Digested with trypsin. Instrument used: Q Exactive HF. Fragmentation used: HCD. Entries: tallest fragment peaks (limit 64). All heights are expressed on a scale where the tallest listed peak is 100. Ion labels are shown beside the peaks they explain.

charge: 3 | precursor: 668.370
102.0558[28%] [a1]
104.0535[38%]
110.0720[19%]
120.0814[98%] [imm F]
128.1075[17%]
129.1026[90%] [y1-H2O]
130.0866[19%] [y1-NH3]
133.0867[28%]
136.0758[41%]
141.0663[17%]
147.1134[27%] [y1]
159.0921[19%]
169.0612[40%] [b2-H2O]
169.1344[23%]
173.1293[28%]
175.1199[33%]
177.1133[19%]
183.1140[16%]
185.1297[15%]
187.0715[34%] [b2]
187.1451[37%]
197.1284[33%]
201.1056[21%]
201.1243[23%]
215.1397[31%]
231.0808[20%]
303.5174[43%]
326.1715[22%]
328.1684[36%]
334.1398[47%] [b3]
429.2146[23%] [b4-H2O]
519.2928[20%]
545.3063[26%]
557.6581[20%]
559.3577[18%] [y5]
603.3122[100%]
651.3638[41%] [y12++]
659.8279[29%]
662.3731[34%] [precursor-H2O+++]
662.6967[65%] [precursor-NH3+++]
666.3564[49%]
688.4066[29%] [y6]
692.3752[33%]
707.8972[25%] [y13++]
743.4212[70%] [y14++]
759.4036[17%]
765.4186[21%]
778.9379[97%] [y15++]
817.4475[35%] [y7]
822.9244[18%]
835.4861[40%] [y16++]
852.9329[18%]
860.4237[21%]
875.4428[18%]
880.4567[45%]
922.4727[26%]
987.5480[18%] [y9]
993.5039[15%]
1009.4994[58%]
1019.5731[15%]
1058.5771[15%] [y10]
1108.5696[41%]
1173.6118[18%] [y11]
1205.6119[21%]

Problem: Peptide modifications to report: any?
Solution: Modifications to report: none.

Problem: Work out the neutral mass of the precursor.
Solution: By the relation M = (m/z − 1.00728) × 3, M is 2002.088 Da.

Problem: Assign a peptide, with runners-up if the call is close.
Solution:
- EGFIAALKDAGIEEGKNLK (0.99)

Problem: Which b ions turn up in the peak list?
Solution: b2 and b3.

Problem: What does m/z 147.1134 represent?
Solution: The signal at m/z 147.1134 corresponds to y1, namely the last residue (K), charge 1+.

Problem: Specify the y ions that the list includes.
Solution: y1, y5, y6, y7, y9, y10, y11, y12, y13, y14, y15 and y16.

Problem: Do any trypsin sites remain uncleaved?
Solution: Yes; the enzyme missed 2, after K8 and K16.